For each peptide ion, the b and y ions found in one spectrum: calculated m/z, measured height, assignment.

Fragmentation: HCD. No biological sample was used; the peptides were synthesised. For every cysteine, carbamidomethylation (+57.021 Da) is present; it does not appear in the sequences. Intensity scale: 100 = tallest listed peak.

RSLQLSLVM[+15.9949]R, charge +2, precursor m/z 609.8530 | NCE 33
[175.119, 100] <y1>
[322.154, 8] <y2>
[357.224, 8] <b3>
[485.283, 15] <b4>
[531.802, 8] <y9^2>
[598.367, 13] <b5>
[685.399, 27] <b6>
[734.423, 11] <y6>
[798.483, 76] <b7>
[897.552, 64] <b8>
[1044.587, 20] <b9>
[1062.598, 25] <y9>

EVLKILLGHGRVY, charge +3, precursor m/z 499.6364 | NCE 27
[182.081, 4] <y1>
[229.118, 28] <b2>
[316.169, 48] <y5^2>
[342.202, 3] <b3>
[344.680, 29] <y6^2>
[401.222, 16] <y7^2>
[457.764, 19] <y8^2>
[470.297, 1] <b4>
[502.319, 6] <b9^2>
[514.306, 39] <y9^2>
[578.353, 51] <y10^2>
[583.381, 4] <b5>
[631.331, 14] <y5>
[634.896, 100] <y11^2>
[658.414, 3] <b12^2>
[684.430, 5] <y12^2>
[688.353, 37] <y6>
[696.465, 8] <b6>
[801.437, 11] <y7>
[809.549, 1] <b7>
[866.571, 4] <b8>
[914.521, 5] <y8>
[1027.605, 4] <y9>

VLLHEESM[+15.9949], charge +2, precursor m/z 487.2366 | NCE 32
[166.053, 100] <y1>
[213.160, 13] <b2>
[253.085, 44] <y2>
[382.128, 5] <y3>
[404.714, 1] <b7^2>
[437.702, 8] <y7^2>
[511.170, 6] <y4>
[592.345, 8] <b5>
[648.229, 8] <y5>
[721.388, 10] <b6>
[761.313, 17] <y6>
[874.398, 7] <y7>

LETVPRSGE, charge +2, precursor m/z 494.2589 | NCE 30
[148.060, 10] <y1>
[243.134, 43] <b2>
[273.138, 6] <y5^2>
[344.182, 15] <b3>
[448.215, 2] <y4>
[545.268, 88] <y5>
[644.336, 18] <y6>
[745.384, 100] <y7>
[874.427, 15] <y8>

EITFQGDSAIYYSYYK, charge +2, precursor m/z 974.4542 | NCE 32
[147.113, 13] <y1>
[243.134, 46] <b2>
[310.176, 36] <y2>
[344.182, 32] <b3>
[473.239, 37] <y3>
[560.271, 63] <y4>
[723.335, 61] <y5>
[886.398, 85] <y6>
[999.482, 30] <y7>
[1070.519, 20] <y8>
[1157.551, 35] <y9>
[1272.578, 16] <y10>
[1329.600, 100] <y11>
[1457.658, 30] <y12>
[1604.727, 13] <y13>
[1705.774, 7] <y14>

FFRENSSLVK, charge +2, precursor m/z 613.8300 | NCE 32
[147.113, 81] <y1>
[246.181, 42] <y2>
[295.144, 2] <b2>
[359.265, 5] <y3>
[391.185, 2] <b6^2>
[434.701, 7] <b7^2>
[446.297, 2] <y4>
[451.245, 5] <b3>
[491.243, 3] <b8^2>
[540.296, 2] <y9^2>
[540.777, 2] <b9^2>
[580.288, 3] <b4>
[647.372, 2] <y6>
[694.331, 5] <b5>
[776.415, 4] <y7>
[781.363, 7] <b6>
[868.395, 53] <b7>
[932.516, 3] <y8>
[981.479, 100] <b8>
[1080.547, 44] <b9>

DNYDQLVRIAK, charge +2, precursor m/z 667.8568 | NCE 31
[147.113, 35] <y1>
[218.150, 24] <y2>
[230.077, 100] <b2>
[331.234, 11] <y3>
[393.140, 11] <b3>
[414.277, 5] <y7^2>
[471.790, 5] <y8^2>
[487.335, 44] <y4>
[502.743, 20] <b8^2>
[508.167, 19] <b4>
[553.322, 32] <y9^2>
[586.404, 39] <y5>
[594.804, 4] <b10^2>
[610.343, 35] <y10^2>
[636.226, 5] <b5>
[699.488, 34] <y6>
[749.310, 11] <b6>
[827.546, 45] <y7>
[942.573, 58] <y8>
[1004.480, 21] <b8>
[1105.636, 25] <y9>
[1117.564, 14] <b9>
[1188.601, 18] <b10>

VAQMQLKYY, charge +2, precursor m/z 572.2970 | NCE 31
[171.113, 100] <b2>
[182.081, 73] <y1>
[299.171, 89] <b3>
[345.145, 80] <y2>
[357.695, 4] <y5^2>
[400.228, 6] <b7^2>
[423.215, 4] <y6^2>
[430.212, 14] <b4>
[473.239, 87] <y3>
[487.244, 10] <y7^2>
[522.763, 4] <y8^2>
[558.270, 18] <b5>
[586.324, 51] <y4>
[671.354, 32] <b6>
[714.382, 37] <y5>
[799.449, 11] <b7>
[845.423, 65] <y6>
[962.513, 22] <b8>
[973.481, 27] <y7>
[1044.518, 40] <y8>

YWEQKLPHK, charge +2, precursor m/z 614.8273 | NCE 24
[147.113, 23] <y1>
[284.172, 15] <y2>
[350.150, 64] <b2>
[381.224, 78] <y3>
[440.256, 13] <y7^2>
[479.193, 21] <b3>
[494.309, 30] <y4>
[533.296, 50] <y8^2>
[541.775, 32] <b8^2>
[607.251, 12] <b4>
[622.404, 25] <y5>
[735.346, 13] <b5>
[750.462, 33] <y6>
[848.430, 53] <b6>
[879.505, 100] <y7>
[945.483, 7] <b7>
[1065.584, 6] <y8>
[1082.542, 22] <b8>

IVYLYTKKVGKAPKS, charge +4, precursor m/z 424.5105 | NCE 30
[106.050, 20] <y1>
[213.160, 20] <b2>
[234.145, 7] <y2>
[294.179, 2] <y6^2>
[331.198, 36] <y3>
[343.713, 2] <y7^2>
[376.223, 6] <b3>
[402.235, 13] <y4>
[402.912, 7] <y11^3>
[407.761, 3] <y8^2>
[440.606, 16] <y12^3>
[471.808, 10] <y9^2>
[494.961, 42] <y13^3>
[522.332, 30] <y10^2>
[527.984, 20] <y14^3>
[587.351, 22] <y6>
[603.864, 100] <y11^2>
[660.406, 75] <y12^2>
[686.420, 13] <y7>
[741.938, 28] <y13^2>
[814.515, 12] <y8>
[942.609, 5] <y9>
[1043.657, 3] <y10>

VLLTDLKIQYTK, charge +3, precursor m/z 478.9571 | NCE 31
[147.113, 16] <y1>
[213.160, 35] <b2>
[248.160, 12] <y2>
[326.244, 2] <b3>
[390.734, 3] <y6^2>
[411.224, 9] <y3>
[447.276, 22] <y7^2>
[504.790, 17] <y8^2>
[539.282, 10] <y4>
[555.314, 58] <y9^2>
[594.355, 1] <b10^2>
[611.856, 100] <y10^2>
[644.879, 2] <b11^2>
[652.366, 22] <y5>
[668.398, 31] <y11^2>
[780.461, 16] <y6>
[893.545, 9] <y7>
[1008.572, 11] <y8>
[1109.620, 10] <y9>

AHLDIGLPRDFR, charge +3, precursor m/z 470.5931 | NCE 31
[175.119, 5] <y1>
[209.103, 62] <b2>
[322.187, 100] <y2>
[345.688, 3] <y5^2>
[402.230, 1] <y6^2>
[430.741, 5] <y7^2>
[437.214, 5] <y3>
[487.283, 47] <y8^2>
[544.796, 30] <y9^2>
[550.298, 1] <b5>
[601.338, 72] <y10^2>
[607.320, 3] <b6>
[669.867, 4] <y11^2>
[690.368, 2] <y5>

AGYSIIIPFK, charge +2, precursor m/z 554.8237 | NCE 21
[129.066, 2] <b2>
[147.113, 3] <y1>
[292.129, 17] <b3>
[294.181, 4] <y2>
[379.161, 15] <b4>
[391.234, 100] <y3>
[490.794, 21] <y8^2>
[492.245, 18] <b5>
[504.318, 34] <y4>
[519.305, 2] <y9^2>
[605.329, 25] <b6>
[617.402, 80] <y5>
[718.413, 23] <b7>
[730.486, 29] <y6>
[815.466, 2] <b8>
[817.518, 47] <y7>
[962.535, 2] <b9>
[980.582, 4] <y8>
[1037.603, 4] <y9>